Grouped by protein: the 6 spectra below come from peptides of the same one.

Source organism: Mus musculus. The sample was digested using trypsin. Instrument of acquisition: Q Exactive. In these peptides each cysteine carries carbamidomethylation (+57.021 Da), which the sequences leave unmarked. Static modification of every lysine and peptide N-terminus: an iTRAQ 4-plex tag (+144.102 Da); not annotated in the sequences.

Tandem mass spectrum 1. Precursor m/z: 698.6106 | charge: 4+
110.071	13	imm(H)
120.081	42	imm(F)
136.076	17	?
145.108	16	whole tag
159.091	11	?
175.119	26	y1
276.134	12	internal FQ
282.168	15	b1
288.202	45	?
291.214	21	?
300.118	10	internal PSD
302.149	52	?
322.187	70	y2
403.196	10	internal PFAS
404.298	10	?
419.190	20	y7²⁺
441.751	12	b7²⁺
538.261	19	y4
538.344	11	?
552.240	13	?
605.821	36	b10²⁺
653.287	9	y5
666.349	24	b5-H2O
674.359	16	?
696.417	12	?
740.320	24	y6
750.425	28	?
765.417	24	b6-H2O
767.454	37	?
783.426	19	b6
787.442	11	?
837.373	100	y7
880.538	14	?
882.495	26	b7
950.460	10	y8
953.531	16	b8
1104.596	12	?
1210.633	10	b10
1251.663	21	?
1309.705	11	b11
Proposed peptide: HPFASVVAQEVFQSGIIPSDTDFR
Est. probability: 99%

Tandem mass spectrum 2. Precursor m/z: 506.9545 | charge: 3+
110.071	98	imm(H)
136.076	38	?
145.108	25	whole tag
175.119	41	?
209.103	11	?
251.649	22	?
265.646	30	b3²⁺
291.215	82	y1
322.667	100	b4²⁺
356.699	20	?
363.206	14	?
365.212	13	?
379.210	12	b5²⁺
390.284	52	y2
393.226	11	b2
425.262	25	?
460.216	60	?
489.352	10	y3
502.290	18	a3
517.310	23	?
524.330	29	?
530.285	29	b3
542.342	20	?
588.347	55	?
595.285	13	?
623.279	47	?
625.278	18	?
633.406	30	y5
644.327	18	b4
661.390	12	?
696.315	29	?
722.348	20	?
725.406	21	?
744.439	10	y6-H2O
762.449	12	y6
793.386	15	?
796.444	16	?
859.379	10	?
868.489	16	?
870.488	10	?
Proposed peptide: TFHNLEGSVVK
Est. probability: 99%

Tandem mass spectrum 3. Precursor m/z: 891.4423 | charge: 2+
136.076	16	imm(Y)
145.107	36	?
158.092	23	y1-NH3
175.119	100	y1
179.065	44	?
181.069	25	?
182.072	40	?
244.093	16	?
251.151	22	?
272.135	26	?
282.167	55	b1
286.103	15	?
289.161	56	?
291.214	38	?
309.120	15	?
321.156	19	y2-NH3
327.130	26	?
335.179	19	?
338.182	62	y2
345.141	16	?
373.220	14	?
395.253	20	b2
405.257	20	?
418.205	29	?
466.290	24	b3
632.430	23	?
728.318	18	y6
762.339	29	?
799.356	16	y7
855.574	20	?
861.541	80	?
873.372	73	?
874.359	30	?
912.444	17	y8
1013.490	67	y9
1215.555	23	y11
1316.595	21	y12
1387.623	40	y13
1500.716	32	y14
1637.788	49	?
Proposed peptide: HLATSDTLASSSEYR
Est. probability: 99%

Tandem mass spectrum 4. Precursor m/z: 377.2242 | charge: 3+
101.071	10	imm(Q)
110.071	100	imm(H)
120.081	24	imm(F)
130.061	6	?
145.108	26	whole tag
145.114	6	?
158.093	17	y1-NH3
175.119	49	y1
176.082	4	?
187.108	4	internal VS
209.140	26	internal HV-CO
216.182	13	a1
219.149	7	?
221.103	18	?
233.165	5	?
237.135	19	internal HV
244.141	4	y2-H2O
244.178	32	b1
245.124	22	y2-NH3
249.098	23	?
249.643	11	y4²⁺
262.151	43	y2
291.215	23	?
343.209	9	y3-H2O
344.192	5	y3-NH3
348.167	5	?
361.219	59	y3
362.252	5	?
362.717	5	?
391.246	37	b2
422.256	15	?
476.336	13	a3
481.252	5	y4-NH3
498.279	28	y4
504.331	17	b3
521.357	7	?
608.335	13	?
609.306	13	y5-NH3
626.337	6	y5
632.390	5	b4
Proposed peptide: VFLQHVSR
Est. probability: 99%

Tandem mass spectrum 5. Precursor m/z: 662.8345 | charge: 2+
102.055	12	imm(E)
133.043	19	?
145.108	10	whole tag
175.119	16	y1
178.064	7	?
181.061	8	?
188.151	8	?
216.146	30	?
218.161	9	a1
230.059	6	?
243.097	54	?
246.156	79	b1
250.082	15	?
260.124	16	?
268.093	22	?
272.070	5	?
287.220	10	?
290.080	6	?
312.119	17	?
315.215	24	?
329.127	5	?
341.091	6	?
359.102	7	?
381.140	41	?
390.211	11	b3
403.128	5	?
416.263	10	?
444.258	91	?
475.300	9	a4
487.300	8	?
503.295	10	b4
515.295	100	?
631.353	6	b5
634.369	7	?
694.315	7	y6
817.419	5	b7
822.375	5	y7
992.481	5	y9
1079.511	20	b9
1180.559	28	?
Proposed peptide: TSGLQGEFDAR
Est. probability: 99%

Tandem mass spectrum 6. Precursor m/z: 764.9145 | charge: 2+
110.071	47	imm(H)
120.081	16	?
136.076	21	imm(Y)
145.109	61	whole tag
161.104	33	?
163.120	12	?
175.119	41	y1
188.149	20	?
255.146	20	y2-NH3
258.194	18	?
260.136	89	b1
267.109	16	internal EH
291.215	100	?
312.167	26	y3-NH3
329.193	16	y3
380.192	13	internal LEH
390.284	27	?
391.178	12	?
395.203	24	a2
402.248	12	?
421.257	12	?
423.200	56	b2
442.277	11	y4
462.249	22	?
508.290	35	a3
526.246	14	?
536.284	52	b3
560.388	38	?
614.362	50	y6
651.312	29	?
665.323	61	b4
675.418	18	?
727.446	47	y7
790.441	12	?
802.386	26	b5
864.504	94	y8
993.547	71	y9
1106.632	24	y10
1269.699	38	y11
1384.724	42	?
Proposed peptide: DYLEHITAIGPR
Est. probability: 99%

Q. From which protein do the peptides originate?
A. Endoplasmic reticulum metallopeptidase 1 (Ermp1, Q3UVK0).

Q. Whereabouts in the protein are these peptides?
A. TSGLQGEFDAR (94-104), DYLEHITAIGPR (108-119), HPFASVVAQEVFQSGIIPSDTDFR (302-325), HLATSDTLASSSEYR (375-389), VFLQHVSR (680-687), TFHNLEGSVVK (688-698).

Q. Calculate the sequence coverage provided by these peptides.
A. Sequence coverage: 81/898 residues, 9%.